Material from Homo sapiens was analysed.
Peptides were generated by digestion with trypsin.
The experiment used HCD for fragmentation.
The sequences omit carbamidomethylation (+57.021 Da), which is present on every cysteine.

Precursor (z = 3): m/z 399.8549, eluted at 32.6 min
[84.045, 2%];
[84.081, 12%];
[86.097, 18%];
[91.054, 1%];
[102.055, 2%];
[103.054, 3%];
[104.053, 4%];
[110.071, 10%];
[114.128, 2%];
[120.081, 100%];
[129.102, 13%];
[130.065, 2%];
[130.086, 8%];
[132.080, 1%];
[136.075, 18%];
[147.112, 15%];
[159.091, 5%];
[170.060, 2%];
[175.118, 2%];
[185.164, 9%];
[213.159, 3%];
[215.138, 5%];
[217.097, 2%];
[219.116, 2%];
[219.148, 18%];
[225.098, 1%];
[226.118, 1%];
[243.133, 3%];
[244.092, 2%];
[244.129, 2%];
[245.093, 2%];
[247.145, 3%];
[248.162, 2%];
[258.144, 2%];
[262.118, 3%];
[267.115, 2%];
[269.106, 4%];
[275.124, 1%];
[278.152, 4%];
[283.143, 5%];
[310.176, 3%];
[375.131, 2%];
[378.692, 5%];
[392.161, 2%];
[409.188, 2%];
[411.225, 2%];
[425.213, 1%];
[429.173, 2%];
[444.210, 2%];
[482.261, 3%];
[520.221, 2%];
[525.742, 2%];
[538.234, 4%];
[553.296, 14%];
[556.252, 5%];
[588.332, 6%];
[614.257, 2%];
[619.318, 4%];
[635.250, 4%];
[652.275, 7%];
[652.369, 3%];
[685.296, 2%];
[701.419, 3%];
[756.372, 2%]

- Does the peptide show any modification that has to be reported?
  None.

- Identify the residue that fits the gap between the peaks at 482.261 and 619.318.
  The spacing of 137.057 matches histidine (H), whose residue mass is 137.059.

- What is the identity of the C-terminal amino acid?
  Residue: lysine (K).

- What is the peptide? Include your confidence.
  FYMHHSFTK
How sure: 0.99

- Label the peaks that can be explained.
  84.081  Imm-K-NH3
104.053  Imm-M
110.071  Imm-H
120.081  Imm-F
129.102  y(1)-H2O
130.086  y(1)-NH3
136.075  Imm-Y
147.112  y(1)
225.098  internal HS
248.162  y(2)
269.106  internal MH
275.124  internal HH
283.143  a(2)
378.692  y(6) 2+
444.210  y(7) 2+
482.261  y(4)
525.742  y(8) 2+
619.318  y(5)
756.372  y(6)